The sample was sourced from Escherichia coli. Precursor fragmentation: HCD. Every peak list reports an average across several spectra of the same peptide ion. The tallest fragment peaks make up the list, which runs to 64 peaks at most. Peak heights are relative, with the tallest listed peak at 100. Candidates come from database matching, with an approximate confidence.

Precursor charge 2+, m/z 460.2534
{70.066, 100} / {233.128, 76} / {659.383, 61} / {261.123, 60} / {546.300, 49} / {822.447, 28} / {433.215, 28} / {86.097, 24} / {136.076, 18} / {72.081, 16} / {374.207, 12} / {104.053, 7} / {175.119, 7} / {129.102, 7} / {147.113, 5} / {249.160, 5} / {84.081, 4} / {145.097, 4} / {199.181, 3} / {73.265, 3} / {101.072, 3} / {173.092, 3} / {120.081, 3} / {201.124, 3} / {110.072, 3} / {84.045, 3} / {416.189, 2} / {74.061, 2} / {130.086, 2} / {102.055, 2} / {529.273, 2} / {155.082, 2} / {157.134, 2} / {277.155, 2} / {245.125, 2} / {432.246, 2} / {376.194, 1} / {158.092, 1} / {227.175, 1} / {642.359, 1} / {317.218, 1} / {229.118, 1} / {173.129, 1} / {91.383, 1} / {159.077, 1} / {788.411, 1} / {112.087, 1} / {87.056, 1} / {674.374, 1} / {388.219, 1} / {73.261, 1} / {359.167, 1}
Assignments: 70.066 (immonium P); 86.097 (immonium L/I); 87.056 (immonium N); 112.087 (immonium R-17); 136.076 (immonium Y); 158.092 (y1-17); 175.119 (y1); 199.181 (int II-28); 227.175 (int II); 233.128 (a2); 245.125 (y2-17); 249.160 (int YI-28); 261.123 (b2); 277.155 (int YI); 359.167 (y3-17); 374.207 (b3); 376.194 (y3); 416.189 (y4-17); 433.215 (y4); 529.273 (y5-17); 546.300 (y5); 642.359 (y6-17); 659.383 (y6); 822.447 (y7)
Candidate: PYIIGNSR (prob. 99%)
Modified residues: none
Calculated monoisotopic mass: 918.4923 Da
Explained intensity: 85%
From protein: Fumarate reductase iron-sulfur subunit (frdB, P0AC47)
Residues: 119-126